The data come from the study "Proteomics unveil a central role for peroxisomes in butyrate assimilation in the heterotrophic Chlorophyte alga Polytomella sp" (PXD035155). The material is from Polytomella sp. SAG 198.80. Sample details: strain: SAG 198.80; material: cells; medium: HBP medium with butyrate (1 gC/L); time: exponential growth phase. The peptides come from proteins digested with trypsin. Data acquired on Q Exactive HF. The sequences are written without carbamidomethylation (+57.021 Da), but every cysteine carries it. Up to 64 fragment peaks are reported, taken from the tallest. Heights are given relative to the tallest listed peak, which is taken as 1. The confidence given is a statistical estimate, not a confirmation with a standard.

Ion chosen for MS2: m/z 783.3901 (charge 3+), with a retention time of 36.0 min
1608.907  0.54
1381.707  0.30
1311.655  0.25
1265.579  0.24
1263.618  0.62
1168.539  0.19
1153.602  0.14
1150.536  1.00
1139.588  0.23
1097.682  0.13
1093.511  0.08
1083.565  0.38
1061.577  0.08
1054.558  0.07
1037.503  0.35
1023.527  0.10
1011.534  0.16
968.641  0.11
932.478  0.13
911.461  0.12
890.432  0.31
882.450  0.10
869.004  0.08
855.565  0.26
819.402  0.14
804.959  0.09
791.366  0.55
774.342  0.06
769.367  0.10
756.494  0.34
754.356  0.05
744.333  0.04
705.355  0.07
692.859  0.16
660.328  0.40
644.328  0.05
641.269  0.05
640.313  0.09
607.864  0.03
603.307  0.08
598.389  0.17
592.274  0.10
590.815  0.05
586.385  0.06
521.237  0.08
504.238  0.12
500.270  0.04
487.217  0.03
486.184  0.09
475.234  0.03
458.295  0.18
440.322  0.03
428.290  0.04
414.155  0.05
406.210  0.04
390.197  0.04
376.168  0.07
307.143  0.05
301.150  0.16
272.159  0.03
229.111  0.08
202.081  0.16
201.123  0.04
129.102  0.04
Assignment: KVVISAPSN[Deamidated]DAPMFVMGVNNEK
Assignment confidence: 0.60
Ion assignments: {"129.102": "y1-H2O+", "201.123": "int. IS", "272.159": "int. ISA", "376.168": "int. PMF", "390.197": "y3+", "440.322": "b4+", "475.234": "int. PMFV", "486.184": "int. PSN[Deamidated]DA", "487.217": "y4-NH3+", "504.238": "y4+", "590.815": "b12++", "598.389": "b6+", "603.307": "y5+", "660.328": "y6+", "774.342": "y7-NH3+", "791.366": "y7+", "890.432": "y8+", "1037.503": "y9+", "1083.565": "b11+", "1150.536": "y10-H2O+", "1168.539": "y10+", "1311.655": "b13+"}